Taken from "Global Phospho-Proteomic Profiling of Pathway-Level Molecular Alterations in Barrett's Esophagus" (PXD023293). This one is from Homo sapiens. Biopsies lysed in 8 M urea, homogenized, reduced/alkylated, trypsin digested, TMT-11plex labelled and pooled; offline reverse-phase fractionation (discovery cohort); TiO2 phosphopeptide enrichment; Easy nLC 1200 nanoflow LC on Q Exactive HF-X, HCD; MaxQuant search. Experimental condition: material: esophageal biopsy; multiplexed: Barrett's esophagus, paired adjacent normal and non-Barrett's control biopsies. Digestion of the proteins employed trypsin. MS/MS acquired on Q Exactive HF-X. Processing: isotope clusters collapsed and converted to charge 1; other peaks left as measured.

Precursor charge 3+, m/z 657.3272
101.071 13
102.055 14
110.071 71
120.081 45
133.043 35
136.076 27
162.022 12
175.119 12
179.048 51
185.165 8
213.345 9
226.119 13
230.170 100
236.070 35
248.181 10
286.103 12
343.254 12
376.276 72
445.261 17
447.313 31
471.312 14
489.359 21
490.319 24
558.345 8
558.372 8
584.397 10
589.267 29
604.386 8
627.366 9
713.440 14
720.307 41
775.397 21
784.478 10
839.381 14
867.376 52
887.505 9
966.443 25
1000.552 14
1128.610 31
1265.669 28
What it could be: {"(tmt)-IQLEASEQHMPQLGC(cam)": "99%"}
Modifications: a TMT 6/10/11-plex tag on the N-terminus and carbamidomethylation on C15; Molecular formula: C80[13C]4H137N22[15N]O27S2; Monoisotopic mass: 1968.9600 Da; Explained intensity: 46%; Cleavages seen: 10 of 14; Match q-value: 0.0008; Observed mass: 1968.960 Da; Residues the ladder does not order: S6-E7, M10-L13
Explained peaks: 230.170 -> whole tag | 110.071 -> immonium H | 179.048 -> y_1 | 133.043 -> immonium C(cam) | 236.070 -> y_2 | 1128.610 -> b_8 | 1265.669 -> b_9 | 471.312 -> b_2 | 102.055 -> immonium E | 713.440 -> b_4 | 1000.552 -> b_7 | 101.071 -> immonium Q | 343.254 -> b_1 | 584.397 -> b_3 | 784.478 -> b_5